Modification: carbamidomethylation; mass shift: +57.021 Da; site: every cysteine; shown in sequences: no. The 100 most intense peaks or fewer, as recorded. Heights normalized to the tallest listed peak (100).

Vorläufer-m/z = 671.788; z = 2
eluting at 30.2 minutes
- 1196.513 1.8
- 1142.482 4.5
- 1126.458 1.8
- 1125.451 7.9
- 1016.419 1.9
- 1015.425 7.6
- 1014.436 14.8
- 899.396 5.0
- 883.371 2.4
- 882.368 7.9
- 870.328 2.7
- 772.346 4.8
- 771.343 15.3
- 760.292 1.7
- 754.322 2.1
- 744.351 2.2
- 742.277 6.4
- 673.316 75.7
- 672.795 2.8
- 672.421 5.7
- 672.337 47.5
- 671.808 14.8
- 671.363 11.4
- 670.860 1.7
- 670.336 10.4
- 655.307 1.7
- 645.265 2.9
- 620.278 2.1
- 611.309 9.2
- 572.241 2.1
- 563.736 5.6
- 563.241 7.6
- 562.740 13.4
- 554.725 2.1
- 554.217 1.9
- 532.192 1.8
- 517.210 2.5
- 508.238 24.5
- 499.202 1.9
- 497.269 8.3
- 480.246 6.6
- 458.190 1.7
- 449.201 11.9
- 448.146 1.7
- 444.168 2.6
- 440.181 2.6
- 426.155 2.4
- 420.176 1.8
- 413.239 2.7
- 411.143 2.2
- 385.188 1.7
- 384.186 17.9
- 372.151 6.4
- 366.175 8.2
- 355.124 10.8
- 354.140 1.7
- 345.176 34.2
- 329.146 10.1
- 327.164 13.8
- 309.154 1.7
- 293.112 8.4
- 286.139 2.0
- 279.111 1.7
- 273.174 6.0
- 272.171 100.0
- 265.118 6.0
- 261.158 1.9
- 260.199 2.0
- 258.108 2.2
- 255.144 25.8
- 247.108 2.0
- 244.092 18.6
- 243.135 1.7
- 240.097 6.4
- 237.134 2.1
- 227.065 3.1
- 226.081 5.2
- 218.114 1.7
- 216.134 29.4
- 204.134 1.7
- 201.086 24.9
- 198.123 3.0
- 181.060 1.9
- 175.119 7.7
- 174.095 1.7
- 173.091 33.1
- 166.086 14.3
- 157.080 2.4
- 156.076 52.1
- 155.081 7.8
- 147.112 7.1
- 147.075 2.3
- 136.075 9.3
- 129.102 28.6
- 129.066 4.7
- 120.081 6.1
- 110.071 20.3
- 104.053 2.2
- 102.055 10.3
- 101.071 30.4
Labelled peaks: 101.071 = imm. Q; 102.055 = imm. E; 110.071 = imm. H; 156.076 = y1; 157.080 = y1 iso1; 173.091 = a2; 174.095 = a2 iso1; 201.086 = b2; 237.134 = y2-H2O; 255.144 = y2; 329.146 = b3; 366.175 = y3-H2O; 372.151 = int(QDQ); 384.186 = y3; 385.188 = y3 iso1; 426.155 = b4-H2O; 444.168 = b4; 497.269 = y4; 499.202 = y8-NH3²⁺; 554.217 = b5-H2O; 562.740 = y9-H2O²⁺; 563.241 = y9-H2O²⁺ iso1; 611.309 = y5; 754.322 = y6-NH3; 771.343 = y6; 772.346 = y6 iso1; 882.368 = y7-NH3; 883.371 = y7-NH3 iso1; 899.396 = y7; 1014.436 = y8; 1125.451 = y9-NH3; 1126.458 = y9-NH3 iso1; 1142.482 = y9
ID: AEQDQCNLEVH (firm, 99%)
Elemental formula: C53H83N17O22S
Calculated monoisotopic mass: 1341.5619 Da
Species: Homo sapiens

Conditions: Source organism: Homo sapiens. Sample conditions: strain: K562; treatment: none (nuclear proteome); extract: nuclear extract, FASP digest; method: label-free, SAX fractionation; fraction: SAX pH 8. How were the ions fragmented? By HCD.